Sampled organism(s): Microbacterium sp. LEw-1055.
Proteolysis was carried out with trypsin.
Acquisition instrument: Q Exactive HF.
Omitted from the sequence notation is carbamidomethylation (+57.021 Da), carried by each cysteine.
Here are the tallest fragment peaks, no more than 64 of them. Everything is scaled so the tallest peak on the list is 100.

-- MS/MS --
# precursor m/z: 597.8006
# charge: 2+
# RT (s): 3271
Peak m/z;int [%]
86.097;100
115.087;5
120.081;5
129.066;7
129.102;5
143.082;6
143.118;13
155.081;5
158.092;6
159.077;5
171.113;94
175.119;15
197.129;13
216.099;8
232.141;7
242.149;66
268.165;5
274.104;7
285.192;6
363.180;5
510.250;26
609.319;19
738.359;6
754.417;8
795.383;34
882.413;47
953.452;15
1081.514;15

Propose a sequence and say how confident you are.
LGAASGEVFMGR
Estimated confidence: 0.99

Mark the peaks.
{"y1": 175.119, "y2": 232.141, "y3": 363.180, "y4": 510.250, "y5": 609.319, "y6": 738.359, "y7": 795.383, "y8": 882.413, "y9": 953.452, "y11": 1081.514, "b2": 171.113, "b3": 242.149, "y1-NH3": 158.092, "a2": 143.118, "internal-AA-CO": 115.087, "internal-GA": 129.066, "internal-AA": 143.082, "internal-AS": 159.077, "internal-ASG": 216.099, "internal-SGE": 274.104, "imm(L/I)": 86.097, "imm(F)": 120.081}

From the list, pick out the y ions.
y1, y2, y3, y4, y5, y6, y7, y8, y9 and y11.

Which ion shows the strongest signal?
The ion imm(L/I) accounts for m/z 86.097: the immonium ion of leucine or isoleucine.

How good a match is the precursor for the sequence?
The calculated m/z equals 597.8004; accordingly, the error equals +0.3 ppm.

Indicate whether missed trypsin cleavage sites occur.
None present.